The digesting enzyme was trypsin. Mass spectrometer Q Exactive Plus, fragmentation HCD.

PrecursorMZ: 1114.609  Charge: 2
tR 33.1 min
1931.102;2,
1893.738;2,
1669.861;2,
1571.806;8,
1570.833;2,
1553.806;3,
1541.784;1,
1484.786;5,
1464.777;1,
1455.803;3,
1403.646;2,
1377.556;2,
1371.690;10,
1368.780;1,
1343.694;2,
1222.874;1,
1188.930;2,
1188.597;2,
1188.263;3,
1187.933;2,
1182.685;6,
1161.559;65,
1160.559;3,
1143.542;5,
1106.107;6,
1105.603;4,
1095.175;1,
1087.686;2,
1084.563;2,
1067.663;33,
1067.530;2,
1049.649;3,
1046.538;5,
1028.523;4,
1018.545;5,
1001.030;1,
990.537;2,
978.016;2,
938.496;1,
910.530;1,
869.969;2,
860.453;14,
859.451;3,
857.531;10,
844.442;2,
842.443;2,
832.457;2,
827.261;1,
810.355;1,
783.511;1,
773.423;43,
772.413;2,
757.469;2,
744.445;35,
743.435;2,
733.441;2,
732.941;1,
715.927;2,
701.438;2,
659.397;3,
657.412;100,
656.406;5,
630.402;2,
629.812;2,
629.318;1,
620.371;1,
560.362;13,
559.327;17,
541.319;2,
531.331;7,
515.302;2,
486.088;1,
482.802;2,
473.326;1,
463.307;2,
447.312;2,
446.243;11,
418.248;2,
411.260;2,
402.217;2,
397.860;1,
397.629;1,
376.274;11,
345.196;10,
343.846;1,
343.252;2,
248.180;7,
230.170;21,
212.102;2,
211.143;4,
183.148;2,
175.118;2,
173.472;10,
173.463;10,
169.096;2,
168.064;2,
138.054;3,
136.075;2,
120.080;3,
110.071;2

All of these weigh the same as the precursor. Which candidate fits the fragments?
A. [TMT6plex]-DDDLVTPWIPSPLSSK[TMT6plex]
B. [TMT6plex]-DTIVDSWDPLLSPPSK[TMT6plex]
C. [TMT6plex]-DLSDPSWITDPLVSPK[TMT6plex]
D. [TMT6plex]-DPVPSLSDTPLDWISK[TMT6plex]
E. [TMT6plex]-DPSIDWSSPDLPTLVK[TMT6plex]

B, namely [TMT6plex]-DTIVDSWDPLLSPPSK[TMT6plex]. b and y ion matches: 3 for A, 21 for B, 4 for C, 5 for D and 2 for E.

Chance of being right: 99%
Peaks accounted for: 657.412 is y4; 1161.559 is b8; 773.423 is b5; 744.445 is y5; 1067.663 is y8; 230.170 is cleaved tag; 559.327 is b3; 860.453 is b6; 560.362 is y3; 376.274 is y1; 446.243 is b2; 857.531 is y6; 1371.690 is b10; 345.196 is b1; 1571.806 is b12; 531.331 is a3; 1182.685 is y9; 1106.107 is precursor-NH3²⁺; 1143.542 is b8-H2O; 1484.786 is b11; 1046.538 is b7; 1018.545 is a7; 1028.523 is b7-H2O; 211.143 is int(PL); 1105.603 is precursor-H2O²⁺; 1455.803 is y11; 1553.806 is b12-H2O; 1049.649 is y8-H2O; 463.307 is y2; 842.443 is b6-H2O; 1570.833 is y12; 1343.694 is a10; 832.457 is a6; 418.248 is a2; 183.148 is int(PL-CO); 411.260 is int(PLLS); 541.319 is b3-H2O; 1368.780 is y10